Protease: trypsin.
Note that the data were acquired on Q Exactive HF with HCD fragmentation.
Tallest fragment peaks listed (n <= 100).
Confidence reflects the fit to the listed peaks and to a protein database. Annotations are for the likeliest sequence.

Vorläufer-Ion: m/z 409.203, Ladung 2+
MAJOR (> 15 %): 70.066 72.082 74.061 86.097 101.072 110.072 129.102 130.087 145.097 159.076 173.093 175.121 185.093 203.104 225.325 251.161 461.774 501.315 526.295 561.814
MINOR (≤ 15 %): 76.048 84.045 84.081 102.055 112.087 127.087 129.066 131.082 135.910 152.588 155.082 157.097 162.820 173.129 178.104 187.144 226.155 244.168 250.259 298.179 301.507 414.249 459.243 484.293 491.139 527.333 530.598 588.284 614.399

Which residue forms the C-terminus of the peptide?
It is arginine (R).

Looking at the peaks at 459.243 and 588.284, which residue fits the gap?
The gap comes to 129.041. The residue that fits is glutamate (E), residue mass 129.043.

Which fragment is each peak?
175.12 = y1 +R, 459.24 = y3 +FH, 588.28 = y4 +E, 159.08 = b2 +TG, 74.06 = a1, 131.08 = a2, 84.05 = imm. E-H2O, 102.06 = imm. E, 110.07 = imm. H, 112.09 = imm. R-NH3

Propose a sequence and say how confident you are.
TGAEFHR
Probability correct: 95%